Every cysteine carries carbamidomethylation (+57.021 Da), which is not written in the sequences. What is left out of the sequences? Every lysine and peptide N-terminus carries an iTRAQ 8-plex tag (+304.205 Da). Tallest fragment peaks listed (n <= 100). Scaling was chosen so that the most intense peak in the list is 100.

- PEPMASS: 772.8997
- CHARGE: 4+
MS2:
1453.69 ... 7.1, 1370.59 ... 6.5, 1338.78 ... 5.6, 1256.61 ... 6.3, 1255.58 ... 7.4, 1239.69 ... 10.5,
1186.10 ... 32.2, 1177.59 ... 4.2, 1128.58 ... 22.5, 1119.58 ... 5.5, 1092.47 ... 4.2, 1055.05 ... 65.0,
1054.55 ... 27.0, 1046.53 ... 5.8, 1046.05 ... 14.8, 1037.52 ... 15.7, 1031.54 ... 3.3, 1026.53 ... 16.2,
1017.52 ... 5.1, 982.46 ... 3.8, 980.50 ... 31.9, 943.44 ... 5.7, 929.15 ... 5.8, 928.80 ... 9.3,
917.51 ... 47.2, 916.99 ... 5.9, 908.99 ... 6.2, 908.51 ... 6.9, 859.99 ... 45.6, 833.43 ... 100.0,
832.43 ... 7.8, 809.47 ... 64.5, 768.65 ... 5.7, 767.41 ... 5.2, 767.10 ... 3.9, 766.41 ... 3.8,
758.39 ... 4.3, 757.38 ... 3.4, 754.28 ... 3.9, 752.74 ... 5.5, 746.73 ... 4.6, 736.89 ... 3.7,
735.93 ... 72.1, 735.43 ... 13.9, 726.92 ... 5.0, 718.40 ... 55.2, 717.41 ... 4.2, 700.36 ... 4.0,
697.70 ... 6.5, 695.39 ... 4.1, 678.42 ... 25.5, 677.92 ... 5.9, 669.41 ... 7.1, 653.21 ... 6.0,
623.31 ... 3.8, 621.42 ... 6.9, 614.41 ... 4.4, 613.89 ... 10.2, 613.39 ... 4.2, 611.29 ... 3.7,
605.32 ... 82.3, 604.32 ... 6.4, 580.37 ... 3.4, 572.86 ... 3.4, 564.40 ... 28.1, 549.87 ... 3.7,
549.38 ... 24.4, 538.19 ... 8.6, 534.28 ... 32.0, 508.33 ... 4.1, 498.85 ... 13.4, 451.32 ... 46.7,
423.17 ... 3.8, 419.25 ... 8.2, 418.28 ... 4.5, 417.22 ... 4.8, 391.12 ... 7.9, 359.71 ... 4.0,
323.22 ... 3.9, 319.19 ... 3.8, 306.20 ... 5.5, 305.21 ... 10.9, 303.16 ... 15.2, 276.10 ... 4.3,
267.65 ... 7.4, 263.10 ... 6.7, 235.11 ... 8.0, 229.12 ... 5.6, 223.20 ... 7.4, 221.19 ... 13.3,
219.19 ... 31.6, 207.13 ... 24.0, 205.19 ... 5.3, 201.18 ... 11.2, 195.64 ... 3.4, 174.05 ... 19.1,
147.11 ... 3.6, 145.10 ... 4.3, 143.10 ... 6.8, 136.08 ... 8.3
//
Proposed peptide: NDAIDFGW(diox)DTFDEETKLK
Probability correct: 90%
Modifications: dioxidation on W8
Calculated mass: 3087.5805 Da
Bonds covered: 17 of 17
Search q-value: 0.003
Species: Phaeodactylum tricornutum
Precursor neutral mass: 3087.570 Da
Fragment ions: 229.12 is int ID | 235.11 is int DF-CO | 263.10 is int DF | 276.10 is int GW(diox) | 305.21 is tag ion | 391.12 is int GW(diox)D | 419.25 is b1 | 423.17 is int FGW(diox) | 451.32 is y1 | 498.85 is y3++ | 534.28 is b2 | 538.19 is int DFGW(diox) | 549.38 is y4++ | 564.40 is y2 | 605.32 is b3 | 613.89 is y5++ | 669.41 is y6-H2O++ | 678.42 is y6++ | 718.40 is b4 | 726.92 is y7-H2O++ | 735.93 is y7++ | 768.65 is p-NH3++++ | 809.47 is y8++ | 833.43 is b5 | 859.99 is y9++ | 908.51 is y10-H2O++ | 908.99 is y10-NH3++ | 917.51 is y10++ | 980.50 is b6 | 1017.52 is y11-H2O++ | 1026.53 is y11++ | 1037.52 is b7 | 1046.05 is y12-H2O++ | 1046.53 is y12-NH3++ | 1055.05 is y12++ | 1119.58 is y13-H2O++ | 1128.58 is y13++ | 1177.59 is y14-NH3++ | 1186.10 is y14++ | 1255.58 is b8 | 1370.59 is b9

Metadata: This sample is of Phaeodactylum tricornutum origin. Experimental condition: material: cells. Protein cleavage by trypsin. The data come from LTQ Orbitrap Velos.